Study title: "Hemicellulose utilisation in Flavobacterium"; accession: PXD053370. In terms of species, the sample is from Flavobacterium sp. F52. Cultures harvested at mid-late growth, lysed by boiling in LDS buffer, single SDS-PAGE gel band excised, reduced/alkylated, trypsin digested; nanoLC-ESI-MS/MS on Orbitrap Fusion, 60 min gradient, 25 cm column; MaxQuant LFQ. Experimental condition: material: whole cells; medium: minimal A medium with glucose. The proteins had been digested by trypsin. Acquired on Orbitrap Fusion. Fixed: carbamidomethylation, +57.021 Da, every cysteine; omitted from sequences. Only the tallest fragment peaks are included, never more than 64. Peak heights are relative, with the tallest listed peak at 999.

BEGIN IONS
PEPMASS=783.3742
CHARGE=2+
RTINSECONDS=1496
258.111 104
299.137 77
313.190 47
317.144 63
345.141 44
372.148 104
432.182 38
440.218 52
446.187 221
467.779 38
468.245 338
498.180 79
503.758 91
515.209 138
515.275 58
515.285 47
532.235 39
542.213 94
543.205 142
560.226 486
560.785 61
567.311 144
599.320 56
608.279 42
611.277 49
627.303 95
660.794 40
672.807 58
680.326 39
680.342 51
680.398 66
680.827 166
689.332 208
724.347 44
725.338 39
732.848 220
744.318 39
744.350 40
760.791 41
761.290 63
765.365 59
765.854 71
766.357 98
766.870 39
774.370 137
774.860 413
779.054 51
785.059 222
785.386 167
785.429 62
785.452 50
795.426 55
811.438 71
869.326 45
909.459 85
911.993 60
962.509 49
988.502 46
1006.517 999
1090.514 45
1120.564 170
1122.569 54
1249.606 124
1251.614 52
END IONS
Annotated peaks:
468.245	y4+
567.311	y5+
680.398	y6+
795.426	y7+
909.459	y8+
1006.517	y9+
503.758	y9++
1120.564	y10+
560.785	y10++
1249.606	y11+
689.332	y12++
732.848	y13++
317.144	b3+
446.187	b4+
560.226	b5+
988.502	y9-H2O+
680.326	y12-H2O++
680.827	y12-NH3++
724.347	y13-NH3++
299.137	b3-H2O+
542.213	b5-H2O+
543.205	b5-NH3+
869.326	b8-NH3+
532.235	a5+
774.370	precursor-H2O++
774.860	precursor-NH3++
345.141	int. SQE
372.148	int. QEN
Best candidate: TSQENPNDIVSAYK
Confidence in the match: 0.99
Molecular formula: C66H104N18O26; Calculated mass: 1564.7369 Da; Backbone bonds with an ion: 10 of 13; Protein: Phosphoribosylformylglycinamidine synthase (purL, A0ABY0LTL3); Residues: 195-208; Observed mass: 1564.734 Da; Residues the ladder does not order: S11-K14